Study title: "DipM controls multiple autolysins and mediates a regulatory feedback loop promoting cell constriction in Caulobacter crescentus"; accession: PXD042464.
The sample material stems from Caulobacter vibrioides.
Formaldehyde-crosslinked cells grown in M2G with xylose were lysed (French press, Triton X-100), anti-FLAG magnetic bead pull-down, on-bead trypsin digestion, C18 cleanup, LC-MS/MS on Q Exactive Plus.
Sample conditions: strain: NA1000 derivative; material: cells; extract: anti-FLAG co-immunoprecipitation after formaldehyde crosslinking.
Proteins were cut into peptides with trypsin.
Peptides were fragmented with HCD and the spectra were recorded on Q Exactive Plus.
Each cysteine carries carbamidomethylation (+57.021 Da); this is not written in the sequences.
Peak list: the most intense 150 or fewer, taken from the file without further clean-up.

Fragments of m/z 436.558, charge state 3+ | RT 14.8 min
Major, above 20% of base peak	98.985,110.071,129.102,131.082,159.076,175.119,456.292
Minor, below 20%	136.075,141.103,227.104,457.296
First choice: TGTGEKYDPAIR
Certainty: 0.90
Intensity explained: 54% | Bond coverage: 3 of 11 | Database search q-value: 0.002 | Order taken from the database: T1-G2, T3-D8, P9-I11
Peak identities: 131.082 is a2, 136.075 is imm Y, 159.076 is b2, 175.119 is y1, 456.292 is y4, 457.296 is y4 M+1